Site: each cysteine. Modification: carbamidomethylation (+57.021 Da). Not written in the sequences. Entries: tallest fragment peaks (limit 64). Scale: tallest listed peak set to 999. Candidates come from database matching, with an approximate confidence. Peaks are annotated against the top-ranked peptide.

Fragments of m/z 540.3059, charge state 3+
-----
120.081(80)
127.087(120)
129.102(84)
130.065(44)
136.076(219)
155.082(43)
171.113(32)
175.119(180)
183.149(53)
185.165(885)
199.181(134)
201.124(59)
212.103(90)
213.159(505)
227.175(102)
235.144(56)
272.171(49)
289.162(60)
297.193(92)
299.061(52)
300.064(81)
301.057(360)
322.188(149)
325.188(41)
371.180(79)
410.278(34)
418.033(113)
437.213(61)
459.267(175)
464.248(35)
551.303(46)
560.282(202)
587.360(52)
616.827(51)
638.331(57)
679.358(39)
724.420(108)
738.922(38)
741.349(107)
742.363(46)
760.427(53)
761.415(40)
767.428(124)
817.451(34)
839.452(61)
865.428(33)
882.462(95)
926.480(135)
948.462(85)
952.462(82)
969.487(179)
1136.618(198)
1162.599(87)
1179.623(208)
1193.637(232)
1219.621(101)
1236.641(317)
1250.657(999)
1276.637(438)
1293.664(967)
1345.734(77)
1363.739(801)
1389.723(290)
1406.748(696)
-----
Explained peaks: {"1293.664": "y12", "185.165": "a2", "1406.748": "y13", "213.159": "b2", "1276.637": "y12-17", "1236.641": "y11", "1389.723": "y13-17", "1179.623": "y10", "175.119": "y1", "969.487": "y8", "459.267": "y4", "199.181": "int(LI-28)", "767.428": "y6", "127.087": "int(GP-28)", "227.175": "int(LI)", "1219.621": "y11-17", "882.462": "y7", "212.103": "int(GGP)", "1162.599": "y10-17", "952.462": "y8-17", "289.162": "y2", "201.124": "int(LS)", "638.331": "y12-18^2+", "760.427": "y14^2+", "155.082": "int(GP)", "325.188": "int(IGGP)", "865.428": "y7-17", "171.113": "int(IG)"}
Candidate sequences:
- VLIGGPLSDHK(carb)GINR: uncertain, 60%
Observed mass: 1617.896 Da

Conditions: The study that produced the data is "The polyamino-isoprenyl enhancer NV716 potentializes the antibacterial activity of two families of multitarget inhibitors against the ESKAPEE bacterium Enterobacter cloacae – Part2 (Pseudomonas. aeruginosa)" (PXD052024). The sample is from Pseudomonas aeruginosa BWHPSA046. Sample details: strain: PAO1; material: total cell lysate; extract: streptavidin enrichment of desthiobiotin-clicked proteins. The protease used was trypsin. Note that the instrument was Q Exactive Plus. The peak lists were processed by MaxQuant, which moves fragments of known charge to their 1+ m/z.